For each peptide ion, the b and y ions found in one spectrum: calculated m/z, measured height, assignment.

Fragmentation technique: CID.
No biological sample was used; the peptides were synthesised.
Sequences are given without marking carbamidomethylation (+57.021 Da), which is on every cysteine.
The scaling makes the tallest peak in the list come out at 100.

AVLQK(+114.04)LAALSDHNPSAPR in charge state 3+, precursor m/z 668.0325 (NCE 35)
272.172 8 y2
284.197 8 b3
343.209 4 y3
389.701 27 y7++
412.255 8 b4
430.241 4 y4
447.215 8 y8++
455.279 4 b8++
490.731 27 y9++
527.294 73 y5
547.273 35 y10++
555.338 8 b10++
582.791 50 y11++
612.851 8 b11++
618.310 54 y12++
641.337 35 y6
654.393 23 b5
674.852 27 y13++
681.380 4 b12++
738.402 31 b13++
767.477 19 b6
778.395 19 y7
786.928 8 b14++
795.921 88 y14++
838.515 19 b7
859.950 73 y15++
865.963 8 b16++
893.422 19 y8
909.552 31 b8
914.489 4 b17++
916.492 100 y16++
980.454 12 y9
1022.636 12 b9
1093.538 4 y10

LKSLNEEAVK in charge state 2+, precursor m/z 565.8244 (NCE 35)
242.186 13 b2
246.181 1 y2
317.218 3 y3
329.218 2 b3
442.302 2 b4
446.261 4 y4
492.772 2 b9++
509.282 24 y9++
556.345 21 b5
575.304 2 y5
685.388 3 b6
689.346 12 y6
802.430 14 y7
814.430 3 b7
885.468 4 b8
889.463 100 y8
984.536 10 b9

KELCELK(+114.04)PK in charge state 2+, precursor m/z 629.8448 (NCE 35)
244.166 38 y2
258.145 6 b2
330.655 2 b5++
371.229 11 b3
444.734 3 y6++
486.303 33 y3
501.276 3 y7++
508.266 4 b7++
531.260 6 b4
556.792 15 b8++
565.797 4 y8++
599.388 35 y4
660.302 12 b5
728.430 24 y5
773.386 19 b6
888.461 40 y6
1001.545 56 y7
1015.524 100 b7
1112.577 7 b8
1130.587 50 y8